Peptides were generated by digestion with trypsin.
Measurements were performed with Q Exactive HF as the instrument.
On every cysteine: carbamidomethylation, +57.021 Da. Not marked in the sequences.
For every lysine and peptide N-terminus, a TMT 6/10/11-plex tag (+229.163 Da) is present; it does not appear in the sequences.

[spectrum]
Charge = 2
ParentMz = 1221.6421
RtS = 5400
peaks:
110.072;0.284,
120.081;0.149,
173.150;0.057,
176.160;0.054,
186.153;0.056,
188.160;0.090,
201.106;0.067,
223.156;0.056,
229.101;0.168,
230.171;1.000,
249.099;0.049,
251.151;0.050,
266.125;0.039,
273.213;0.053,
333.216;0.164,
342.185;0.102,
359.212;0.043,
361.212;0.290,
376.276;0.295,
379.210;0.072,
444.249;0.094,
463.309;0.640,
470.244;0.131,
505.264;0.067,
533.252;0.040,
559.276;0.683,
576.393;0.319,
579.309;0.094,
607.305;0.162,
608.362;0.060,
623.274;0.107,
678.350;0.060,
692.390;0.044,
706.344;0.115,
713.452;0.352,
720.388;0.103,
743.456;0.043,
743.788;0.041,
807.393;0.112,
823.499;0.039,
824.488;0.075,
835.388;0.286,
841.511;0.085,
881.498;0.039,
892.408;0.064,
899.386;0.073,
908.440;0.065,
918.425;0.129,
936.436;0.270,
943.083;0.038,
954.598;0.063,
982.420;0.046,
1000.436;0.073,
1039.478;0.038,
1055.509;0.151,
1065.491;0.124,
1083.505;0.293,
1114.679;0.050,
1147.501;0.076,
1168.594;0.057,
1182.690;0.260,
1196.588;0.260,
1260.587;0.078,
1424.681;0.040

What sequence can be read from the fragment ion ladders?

The precursor, m/z 1221.6421 with charge state 2+, has neutral mass 2441.270 Da.

The y ions, taken from the C-terminus, build up from water plus a proton (19.018):
y1 376.276: +357.258 = K(+229.16)
y2 463.309: +87.033 = S
y3 576.393: +113.084 = L/I
y4 713.452: +137.059 = H
y5 841.511: +128.059 = Q
y6 954.598: +113.087 = L/I
y8 1182.690: +228.092 = a mass that would fit D + L/I, or E + V, or M + P, or N + N
End of the y ladder to MH+: 1259.59 = a stretch of undetermined residues

Reading the b ions from the N-terminus, with a proton (1.007) as the start:
b1 361.212: +360.205 = M with the terminal +229.16
b3 623.274: +262.062 = a mass that would fit D + M(+15.99), or M + M
b5 899.386: +276.112 = a mass that would fit E + F
b6 1000.436: +101.050 = T
b7 1147.501: +147.065 = F
b8 1260.587: +113.086 = L/I

So far the sequence reads M[gap 262.062][gap 276.112]TFL[gap 228.092]LQHLSK, with masses in place of the unread parts. Any L could be I.

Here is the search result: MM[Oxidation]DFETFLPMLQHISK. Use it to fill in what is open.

M[Oxidation]D weighs 262.062, for the gap of 262.062.
FE weighs 276.111, for the gap of 276.112.
PM weighs 228.093, for the gap of 228.092.
The whole peptide comes to 2441.256 Da, against 2441.270 measured.

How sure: 0.95
Fragment assignments:
m/z 110.072: immonium H
m/z 120.081: immonium F
m/z 230.171: tag ion
m/z 333.216: a1
m/z 342.185: internal LPM
m/z 361.212: b1
m/z 376.276: y1
m/z 379.210: internal LQH
m/z 444.249: b2-CH4SO
m/z 463.309: y2
m/z 470.244: internal PMLQ
m/z 559.276: b3-CH4SO
m/z 576.393: y3
m/z 607.305: internal PMLQH
m/z 623.274: b3
m/z 706.344: b4-CH4SO
m/z 713.452: y4
m/z 720.388: internal PMLQHI
m/z 823.499: y5-H2O
m/z 824.488: y5-NH3
m/z 835.388: b5-CH4SO
m/z 841.511: y5
m/z 899.386: b5
m/z 936.436: b6-CH4SO
m/z 954.598: y6
m/z 982.420: b6-H2O
m/z 1000.436: b6
m/z 1083.505: b7-CH4SO
m/z 1147.501: b7
m/z 1182.690: y8
m/z 1196.588: b8-CH4SO
m/z 1260.587: b8
m/z 1424.681: b10-CH4SO